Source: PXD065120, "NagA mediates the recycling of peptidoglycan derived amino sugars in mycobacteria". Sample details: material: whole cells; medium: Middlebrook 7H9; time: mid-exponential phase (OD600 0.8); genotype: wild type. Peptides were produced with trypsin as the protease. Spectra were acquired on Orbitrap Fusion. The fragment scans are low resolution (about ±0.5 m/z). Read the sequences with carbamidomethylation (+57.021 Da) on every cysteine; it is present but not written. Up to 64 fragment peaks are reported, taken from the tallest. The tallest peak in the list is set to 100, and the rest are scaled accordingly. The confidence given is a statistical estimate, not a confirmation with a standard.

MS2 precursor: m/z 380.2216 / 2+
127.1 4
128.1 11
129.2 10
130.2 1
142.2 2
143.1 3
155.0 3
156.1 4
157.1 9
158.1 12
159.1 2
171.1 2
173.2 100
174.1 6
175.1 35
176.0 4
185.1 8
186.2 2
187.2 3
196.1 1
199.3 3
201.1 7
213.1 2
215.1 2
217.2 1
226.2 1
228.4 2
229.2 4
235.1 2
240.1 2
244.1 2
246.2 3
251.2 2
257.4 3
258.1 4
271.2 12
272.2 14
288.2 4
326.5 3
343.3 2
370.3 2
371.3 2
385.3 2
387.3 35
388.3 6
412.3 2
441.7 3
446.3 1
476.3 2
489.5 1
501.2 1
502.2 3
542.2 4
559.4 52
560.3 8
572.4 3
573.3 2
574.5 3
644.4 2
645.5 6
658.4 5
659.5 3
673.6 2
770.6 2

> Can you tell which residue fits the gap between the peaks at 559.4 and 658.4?
The distance between the peaks is 99.0, which fits the residue mass of valine (V), 99.1.

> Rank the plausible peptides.
TVGDVLR
Reliability: near certain
Runners-up: none found

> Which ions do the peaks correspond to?
175.1 is y(1), 288.2 is y(2), 387.3 is y(3), 502.2 is y(4), 559.4 is y(5), 658.4 is y(6), 201.1 is b(2), 258.1 is b(3), 157.1 is y(1)-18, 158.1 is y(1)-17, 271.2 is y(2)-17, 173.2 is a(2), 371.3 is precursor-18^2, 388.3 is y(3)+i, 560.3 is y(5)+i

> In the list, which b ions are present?
b2 and b3.

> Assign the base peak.
The peak at m/z 173.2 is a(2): the first 2 residues (TV), charge 1+, minus CO.

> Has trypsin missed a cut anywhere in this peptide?
Zero.